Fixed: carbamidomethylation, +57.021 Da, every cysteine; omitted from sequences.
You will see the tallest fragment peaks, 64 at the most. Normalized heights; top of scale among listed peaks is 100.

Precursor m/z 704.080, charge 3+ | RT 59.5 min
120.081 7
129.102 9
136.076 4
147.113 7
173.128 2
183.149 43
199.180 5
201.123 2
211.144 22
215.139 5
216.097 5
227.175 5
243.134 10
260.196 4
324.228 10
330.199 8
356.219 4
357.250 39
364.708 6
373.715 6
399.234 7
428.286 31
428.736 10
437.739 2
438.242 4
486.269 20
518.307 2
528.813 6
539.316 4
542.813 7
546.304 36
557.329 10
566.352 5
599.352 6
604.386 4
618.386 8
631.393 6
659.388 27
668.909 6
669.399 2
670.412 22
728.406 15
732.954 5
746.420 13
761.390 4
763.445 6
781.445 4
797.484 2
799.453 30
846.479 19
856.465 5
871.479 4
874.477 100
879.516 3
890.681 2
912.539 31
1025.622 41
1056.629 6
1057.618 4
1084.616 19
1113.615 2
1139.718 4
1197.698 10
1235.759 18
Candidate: REIFLSQPILLELEAPLK as its M+1 isotope
Confidence: 90%
Mods: none; Theoretical neutral mass: 2108.2245 Da; Explained intensity: 92%; Precursor neutral mass: 2109.218 Da (M+1 peak)
Marked peaks: 874.477 [b7] | 183.149 [internal-PI-CO] | 1025.622 [y9] | 357.250 [y3] | 546.304 [b4] | 428.286 [y4] | 912.539 [y8] | 799.453 [y7] | 659.388 [b5] | 670.412 [y6] | 211.144 [internal-PI] | 486.269 [b8 2+] | 1084.616 [b9] | 846.479 [a7] | 1235.759 [y11] | 728.406 [b6-H2O] | 746.420 [b6] | 428.736 [b7-H2O 2+] | 324.228 [internal-PIL] | 1197.698 [b10] | 557.329 [y5] | 243.134 [internal-EI] | 129.102 [y1-H2O] | 618.386 [y11 2+] | 330.199 [b5 2+] | 120.081 [imm. F] | 147.113 [y1] | 542.813 [b9 2+] | 399.234 [b3] | 373.715 [b6 2+] | 631.393 [a5] | 599.352 [b10 2+] | 364.708 [b6-H2O 2+] | 215.139 [internal-EI-CO] | 216.097 [internal-SQ] | 566.352 [internal-PILLE] | 199.180 [internal-IL-CO] | 227.175 [internal-IL] | 856.465 [b7-H2O] | 539.316 [y5-H2O] | 260.196 [y2] | 781.445 [y7-H2O] | 356.219 [internal-LLE] | 438.242 [b7 2+ M+1] | 173.128 [internal-LS-CO] | 518.307 [a4] | 201.123 [internal-LS] | 437.739 [b7 2+]

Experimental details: The biological source of the sample is Homo sapiens. Fragmentation was done with HCD.